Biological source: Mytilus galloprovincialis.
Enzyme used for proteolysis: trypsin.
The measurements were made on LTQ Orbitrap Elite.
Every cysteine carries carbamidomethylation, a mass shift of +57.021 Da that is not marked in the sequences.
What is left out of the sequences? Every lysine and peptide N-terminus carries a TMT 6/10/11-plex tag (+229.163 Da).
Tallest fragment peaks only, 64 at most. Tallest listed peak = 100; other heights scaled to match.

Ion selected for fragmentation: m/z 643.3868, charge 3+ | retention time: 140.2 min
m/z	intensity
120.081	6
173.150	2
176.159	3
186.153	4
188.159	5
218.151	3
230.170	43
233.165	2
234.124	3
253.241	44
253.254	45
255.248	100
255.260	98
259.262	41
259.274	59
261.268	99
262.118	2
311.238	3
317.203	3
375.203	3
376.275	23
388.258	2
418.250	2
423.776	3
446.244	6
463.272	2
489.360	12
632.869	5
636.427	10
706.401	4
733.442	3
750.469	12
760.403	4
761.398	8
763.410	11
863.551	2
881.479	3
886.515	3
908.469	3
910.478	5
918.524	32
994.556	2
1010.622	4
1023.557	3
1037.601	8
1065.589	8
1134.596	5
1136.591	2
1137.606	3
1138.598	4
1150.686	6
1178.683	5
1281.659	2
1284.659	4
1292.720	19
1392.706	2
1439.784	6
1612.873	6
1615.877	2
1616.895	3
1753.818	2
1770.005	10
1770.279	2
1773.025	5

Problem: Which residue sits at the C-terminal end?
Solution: Lysine [K].

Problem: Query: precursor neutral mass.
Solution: 1927.139 Da = 3 × (m/z − 1.00728).

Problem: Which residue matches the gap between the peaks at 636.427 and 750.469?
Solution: Observed difference: 114.042. Matching residue: asparagine (N). Residue mass: 114.043.

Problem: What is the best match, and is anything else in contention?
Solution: SEKDFLNFIK 0.99

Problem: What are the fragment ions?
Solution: y(1) 376.275; y(2) 489.360; y(3) 636.427; y(4) 750.469; y(5) 863.551; y(6) 1010.622; b(1) 317.203; b(2) 446.244; b(4) 918.524; b(5) 1065.589; b(6) 1178.683; b(7) 1292.720; b(8) 1439.784; y(4)-NH3 733.442; a(2) 418.250; a(5) 1037.601; a(6) 1150.686; imm F 120.081; intact tag 230.170

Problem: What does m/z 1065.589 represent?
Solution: m/z 1065.589 corresponds to b(5), i.e. the first 5 residues (SEKDF), charge 1+.

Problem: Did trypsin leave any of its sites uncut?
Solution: Missed after K3; count 1.